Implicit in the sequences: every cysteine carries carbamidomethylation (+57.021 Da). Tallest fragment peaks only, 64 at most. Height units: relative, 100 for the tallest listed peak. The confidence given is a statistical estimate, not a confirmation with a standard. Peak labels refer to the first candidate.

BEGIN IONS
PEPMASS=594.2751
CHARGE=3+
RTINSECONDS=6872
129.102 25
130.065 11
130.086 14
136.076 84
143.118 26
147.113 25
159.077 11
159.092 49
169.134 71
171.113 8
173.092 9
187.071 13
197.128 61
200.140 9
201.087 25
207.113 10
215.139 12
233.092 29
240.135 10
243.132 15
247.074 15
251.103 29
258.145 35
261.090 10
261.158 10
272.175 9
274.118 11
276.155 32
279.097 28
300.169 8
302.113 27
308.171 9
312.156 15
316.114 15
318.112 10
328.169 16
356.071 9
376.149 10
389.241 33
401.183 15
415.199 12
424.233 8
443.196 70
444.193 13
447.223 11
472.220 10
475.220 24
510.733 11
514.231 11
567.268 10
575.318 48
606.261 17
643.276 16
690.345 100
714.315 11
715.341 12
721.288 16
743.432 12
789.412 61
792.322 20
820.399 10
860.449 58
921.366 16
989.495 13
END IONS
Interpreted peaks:
y1-H2O: 129.102
y1-NH3: 130.086
immonium Y: 136.076
int(AV-CO): 143.118
y1: 147.113
int(DA-CO): 159.077
immonium W: 159.092
int(PV-CO): 169.134
int(AV): 171.113
int(AE-CO): 173.092
int(DA): 187.071
int(PV): 197.128
int(AE): 201.087
int(IE-CO): 215.139
int(IE): 243.132
int(MD): 247.074
a2: 251.103
y2-H2O: 258.145
b2-H2O: 261.090
int(WI-CO): 272.175
int(DW-CO): 274.118
y2: 276.155
b2: 279.097
int(WI): 300.169
int(DW): 302.113
int(DPV): 312.156
int(DAE): 316.114
int(MDA): 318.112
int(PVM): 328.169
b3: 376.149
y3: 389.241
int(VDW): 401.183
int(DWI): 415.199
int(DPVM): 443.196
a4: 447.223
int(AVDW): 472.220
b4: 475.220
int(PVMDA): 514.231
y4: 575.318
b5: 606.261
int(PVMDAE): 643.276
y5: 690.345
b6: 721.288
y6: 789.412
b7: 792.322
y7: 860.449
b8: 921.366
y8: 989.495
Sequence: YDPVMDAEAVDWIEK
Estimated confidence: near certain
Other candidates: n/a
Monoisotopic mass: 1779.8026 Da
Backbone bonds with an ion: 13 of 14
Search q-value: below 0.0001
Protein's organism: Nematostella vectensis
Measured neutral mass: 1779.803 Da
Residues the ladder does not order: Y1-D2

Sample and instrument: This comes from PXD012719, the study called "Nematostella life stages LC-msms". The sample was obtained from Nematostella vectensis. The proteins underwent trypsin digestion. Acquisition details: instrument Q Exactive, fragmentation HCD.